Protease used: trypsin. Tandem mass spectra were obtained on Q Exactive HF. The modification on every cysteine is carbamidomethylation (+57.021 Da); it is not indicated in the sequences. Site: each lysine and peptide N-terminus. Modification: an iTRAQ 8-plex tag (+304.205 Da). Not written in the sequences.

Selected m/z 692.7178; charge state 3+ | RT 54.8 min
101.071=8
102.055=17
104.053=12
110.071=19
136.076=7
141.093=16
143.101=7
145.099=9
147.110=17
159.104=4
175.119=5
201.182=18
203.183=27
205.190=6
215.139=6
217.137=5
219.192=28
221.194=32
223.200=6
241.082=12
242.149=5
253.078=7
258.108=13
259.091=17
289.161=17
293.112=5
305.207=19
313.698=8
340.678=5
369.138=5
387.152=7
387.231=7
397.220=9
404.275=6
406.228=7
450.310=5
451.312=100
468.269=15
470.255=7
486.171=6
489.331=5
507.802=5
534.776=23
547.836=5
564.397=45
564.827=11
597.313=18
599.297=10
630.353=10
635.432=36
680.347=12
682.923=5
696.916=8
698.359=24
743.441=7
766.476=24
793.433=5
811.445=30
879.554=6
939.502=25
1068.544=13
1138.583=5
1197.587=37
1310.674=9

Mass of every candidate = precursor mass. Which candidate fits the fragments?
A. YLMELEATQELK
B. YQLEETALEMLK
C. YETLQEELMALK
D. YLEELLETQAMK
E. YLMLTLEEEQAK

Option C: YETLQEELMALK. For the b and y ions, the match counts are 3 for A, 4 for B, 13 for C, 2 for D and 2 for E.

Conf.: 0.99
Fragment annotation: 451.31 is y1, 564.40 is y2, 1197.59 is b7, 635.43 is y3, 811.45 is b4, 939.50 is b5, 698.36 is b3, 766.48 is y4, 305.21 is intact tag, 597.31 is b2, 259.09 is internal EE, 102.06 is Imm-E, 468.27 is b1, 258.11 is internal QE, 1068.54 is b6, 680.35 is b3-H2O, 241.08 is internal EE-H2O, 104.05 is Imm-M, 1310.67 is b8, 101.07 is Imm-Q, 136.08 is Imm-Y, 879.55 is y5, 242.15 is internal LQ, 793.43 is b4-H2O